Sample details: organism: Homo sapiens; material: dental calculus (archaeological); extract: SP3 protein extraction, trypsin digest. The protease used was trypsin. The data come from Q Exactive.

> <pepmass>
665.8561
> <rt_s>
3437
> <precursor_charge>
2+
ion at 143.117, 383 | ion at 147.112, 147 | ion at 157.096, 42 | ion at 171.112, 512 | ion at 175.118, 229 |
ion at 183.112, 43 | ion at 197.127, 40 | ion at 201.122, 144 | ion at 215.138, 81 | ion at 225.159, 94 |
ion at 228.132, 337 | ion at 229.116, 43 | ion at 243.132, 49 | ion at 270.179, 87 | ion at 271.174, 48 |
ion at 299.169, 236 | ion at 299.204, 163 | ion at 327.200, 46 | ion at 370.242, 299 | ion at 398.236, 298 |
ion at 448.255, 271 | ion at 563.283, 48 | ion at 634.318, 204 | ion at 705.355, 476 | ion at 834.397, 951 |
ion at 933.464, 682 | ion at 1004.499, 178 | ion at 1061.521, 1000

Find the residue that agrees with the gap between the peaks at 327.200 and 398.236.
A gap of 71.036 fits alanine (A), residue mass 71.037.

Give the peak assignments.
147.112: y1 +K, 448.255: y4 +AMV, 563.283: y5 +D, 634.318: y6 +A, 705.355: y7 +A, 834.397: y8 +E, 933.464: y9 +V, 1004.499: y10 +A, 1061.521: y11 +G, 171.112: b2 +GL, 270.179: b3 +V, 327.200: b4 +G, 398.236: b5 +A, 143.117: a2, 299.204: a4, 370.242: a5, 157.096: int. VG, 201.122: int. VE-CO, 228.132: int. VGA, 229.116: int. VE

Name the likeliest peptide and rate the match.
* GLVGAVEAADAMVK [99%]

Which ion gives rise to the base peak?
The peak at m/z 1061.521 comes from y11, that is, the last 11 residues (GAVEAADAMVK), charge 1+.

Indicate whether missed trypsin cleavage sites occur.
None.

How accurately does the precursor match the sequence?
The calculated m/z equals 665.8554; accordingly, the error equals +1.1 ppm.

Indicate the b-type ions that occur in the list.
b2, b3, b4 and b5.